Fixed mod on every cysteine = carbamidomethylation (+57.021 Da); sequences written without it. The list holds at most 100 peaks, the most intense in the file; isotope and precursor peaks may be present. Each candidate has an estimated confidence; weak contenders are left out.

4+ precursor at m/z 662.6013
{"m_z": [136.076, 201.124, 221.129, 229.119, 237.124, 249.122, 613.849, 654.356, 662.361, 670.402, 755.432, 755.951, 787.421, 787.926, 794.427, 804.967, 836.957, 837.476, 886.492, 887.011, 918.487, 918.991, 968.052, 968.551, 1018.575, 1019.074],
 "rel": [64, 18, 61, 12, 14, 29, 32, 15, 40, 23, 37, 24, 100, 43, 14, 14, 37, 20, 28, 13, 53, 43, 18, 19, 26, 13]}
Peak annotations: Imm-Y = 136.076 | VT internal = 201.124 | a2 = 221.129 | DL internal = 229.119 | b2 = 249.122 | y10++ = 613.849 | y13++ = 787.421 | y13++ 13C = 787.926 | y14++ = 836.957 | y15-CH4SO++ = 886.492 | y15++ = 918.487 | y15++ 13C = 918.991
Plausible peptides:
  TFVTYTVYVSM(+15.99)IALERPDLREK 60%
Precursor neutral mass: 2646.376 Da

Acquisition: The origin of the sample is Homo sapiens. Enzymatic digestion was performed using trypsin. Frag. method: HCD.